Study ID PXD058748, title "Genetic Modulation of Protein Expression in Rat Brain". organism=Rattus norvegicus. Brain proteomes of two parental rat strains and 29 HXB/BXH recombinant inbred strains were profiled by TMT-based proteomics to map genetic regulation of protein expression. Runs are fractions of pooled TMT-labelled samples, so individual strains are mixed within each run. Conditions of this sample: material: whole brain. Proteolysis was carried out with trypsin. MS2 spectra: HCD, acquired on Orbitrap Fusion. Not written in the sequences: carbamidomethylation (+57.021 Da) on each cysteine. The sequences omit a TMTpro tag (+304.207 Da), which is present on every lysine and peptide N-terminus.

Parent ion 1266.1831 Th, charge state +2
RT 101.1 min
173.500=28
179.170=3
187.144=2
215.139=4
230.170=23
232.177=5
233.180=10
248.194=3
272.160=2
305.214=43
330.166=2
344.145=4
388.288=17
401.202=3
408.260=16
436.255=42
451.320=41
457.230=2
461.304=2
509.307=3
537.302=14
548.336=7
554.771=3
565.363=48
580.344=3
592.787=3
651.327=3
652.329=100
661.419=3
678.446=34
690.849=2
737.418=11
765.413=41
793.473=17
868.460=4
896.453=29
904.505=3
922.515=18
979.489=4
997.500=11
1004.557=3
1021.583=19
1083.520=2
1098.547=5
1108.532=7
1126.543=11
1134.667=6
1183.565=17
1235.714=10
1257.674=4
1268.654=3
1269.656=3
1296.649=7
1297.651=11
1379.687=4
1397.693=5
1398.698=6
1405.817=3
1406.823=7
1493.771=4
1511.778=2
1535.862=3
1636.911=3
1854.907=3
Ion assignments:
451.32: y1+ +K
565.36: y2+ +N
678.45: y3+ +I
793.47: y4+ +D
922.52: y5+ +E
1021.58: y6+ +V
1134.67: y7+ +I
1235.71: y8+ +T
1405.82: y10+ +GI
436.26: b1+ +M
537.30: b2+ +T
652.33: b3+ +D
765.41: b4+ +I
896.45: b5+ +M
997.50: b6+ +T
1126.54: b7+ +E
1183.57: b8+ +G
1296.65: b9+ +I
1397.69: b10+ +T
548.34: y2-NH3+
661.42: y3-NH3+
904.51: y5-H2O+
1004.56: y6-NH3+
979.49: b6-H2O+
1108.53: b7-H2O+
1379.69: b10-H2O+
408.26: a1+
509.31: a2+
737.42: a4+
868.46: a5+
1098.55: a7+
1268.65: a9+
1257.67: precursor-NH3++
187.14: int. IT-CO
215.14: int. IT
272.16: int. GIT
330.17: int. TDI
344.15: int. VED
401.20: int. TEGI
457.23: int. IVED
305.21: intact tag
1269.66: a9+ M+1
1398.70: b10+ M+1
Putative peptide: MTDIMTEGITIVEDINK
ID confidence: 99%
Other candidates: none close
Molecular formula: C97[13C]14H189N21[15N]4O36S2; Calculated monoisotopic mass: 2530.3520 Da; Error: -0.1 ppm; Share of listed intensity explained: 82%; Bond coverage: 16 of 16; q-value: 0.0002; From protein: Syntaxin-binding protein 1 (Stxbp1, P61765); Location: 47-63